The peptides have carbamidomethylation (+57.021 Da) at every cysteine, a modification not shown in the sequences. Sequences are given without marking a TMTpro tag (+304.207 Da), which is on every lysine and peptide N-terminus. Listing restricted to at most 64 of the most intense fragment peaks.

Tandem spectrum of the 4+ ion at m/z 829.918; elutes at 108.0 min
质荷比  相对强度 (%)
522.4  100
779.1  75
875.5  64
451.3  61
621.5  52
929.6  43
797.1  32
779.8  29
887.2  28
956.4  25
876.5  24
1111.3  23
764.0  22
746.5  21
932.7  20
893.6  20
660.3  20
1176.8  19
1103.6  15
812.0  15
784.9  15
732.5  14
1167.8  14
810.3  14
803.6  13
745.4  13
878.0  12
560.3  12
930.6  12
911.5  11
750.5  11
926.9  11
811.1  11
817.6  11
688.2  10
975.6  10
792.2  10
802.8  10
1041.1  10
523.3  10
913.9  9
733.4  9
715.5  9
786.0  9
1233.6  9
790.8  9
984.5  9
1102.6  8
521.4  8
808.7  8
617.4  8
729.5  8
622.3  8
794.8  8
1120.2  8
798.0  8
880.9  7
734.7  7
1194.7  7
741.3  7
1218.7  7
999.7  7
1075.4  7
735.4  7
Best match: QLAEEPMDTDQGNSM[Oxidation]LSAIQSEVAK - highly likely, 95%
Modifications: oxidation on M15 | Molecular formula: C126[13C]14H232N32[15N]4O51S2 | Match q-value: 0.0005 | Taxon: Homo sapiens | Neutral mass: 3315.643 Da | Stretches of unproven order: Q1-A3, P6-M7, D8-T9, D10-Q11, G12-M15, L16-A18, Q20-S21
Explained peaks: 451.3: y1; 522.4: y2; 621.5: y3; 750.5: y4; 878.0: y14²⁺; 999.7: y16²⁺; 617.4: b3; 746.5: b4; 875.5: b5; 1103.6: b7; 984.5: b15²⁺; 1120.2: b18²⁺; 1176.8: b19²⁺; 975.6: b15-H2O²⁺; 1041.1: b16²⁺ or y17-H2O²⁺; 523.3: y2 iso1; 622.3: y3 iso1; 876.5: b5 iso1

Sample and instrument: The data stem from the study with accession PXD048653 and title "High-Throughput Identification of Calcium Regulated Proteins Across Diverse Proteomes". organism=Homo sapiens. The sample: strain: HEK293T; material: cell lysate, soluble fraction after heating; treatment: thermal gradient 42-62 °C (PISA); fraction: 2. Peptides were produced with trypsin as the protease. The instrument was Orbitrap Eclipse, and the fragmentation method was CID. Fragment tolerance: 0.5 m/z.